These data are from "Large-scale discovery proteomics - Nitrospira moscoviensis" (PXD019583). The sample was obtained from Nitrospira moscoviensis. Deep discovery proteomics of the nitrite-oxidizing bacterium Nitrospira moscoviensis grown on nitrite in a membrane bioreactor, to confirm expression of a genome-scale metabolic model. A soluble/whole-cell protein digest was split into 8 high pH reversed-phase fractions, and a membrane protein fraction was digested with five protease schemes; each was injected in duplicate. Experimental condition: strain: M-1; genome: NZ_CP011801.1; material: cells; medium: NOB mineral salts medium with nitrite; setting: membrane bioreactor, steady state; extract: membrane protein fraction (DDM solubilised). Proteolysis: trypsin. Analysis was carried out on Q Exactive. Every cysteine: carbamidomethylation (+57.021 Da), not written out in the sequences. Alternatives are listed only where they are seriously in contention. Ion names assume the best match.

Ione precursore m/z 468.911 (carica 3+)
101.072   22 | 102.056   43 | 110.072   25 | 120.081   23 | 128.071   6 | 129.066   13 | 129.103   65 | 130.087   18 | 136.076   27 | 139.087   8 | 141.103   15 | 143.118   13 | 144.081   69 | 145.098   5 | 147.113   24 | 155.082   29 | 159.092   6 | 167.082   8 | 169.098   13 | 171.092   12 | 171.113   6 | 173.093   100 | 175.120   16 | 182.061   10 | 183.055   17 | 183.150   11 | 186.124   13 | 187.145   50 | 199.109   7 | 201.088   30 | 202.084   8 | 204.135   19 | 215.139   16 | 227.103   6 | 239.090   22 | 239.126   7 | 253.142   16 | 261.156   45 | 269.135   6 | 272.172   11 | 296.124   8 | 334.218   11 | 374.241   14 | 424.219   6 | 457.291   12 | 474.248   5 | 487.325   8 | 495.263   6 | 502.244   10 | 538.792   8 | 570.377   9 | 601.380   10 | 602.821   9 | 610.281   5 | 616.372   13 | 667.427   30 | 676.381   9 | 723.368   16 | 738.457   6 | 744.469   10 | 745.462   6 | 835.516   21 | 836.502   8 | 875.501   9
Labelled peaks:
147.11,y1
204.14,y2
261.16,y3
374.24,y4
487.33,y5
616.37,y6
744.47,y7
875.50,y8
538.79,y10²⁺
602.82,y12²⁺
201.09,b2
129.10,y1-H2O
130.09,y1-NH3
186.12,y2-H2O
173.09,a2
102.06,E immonium
Match: AEGASNMKELLGGK
Match probability: 0.99
Monoisotopic mass: 1403.7079 Da
Explained intensity: 38%
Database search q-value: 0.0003
Protein: Pyruvate, phosphate dikinase (ppdK, A0A0K2GF53)
Precursor neutral mass: 1403.711 Da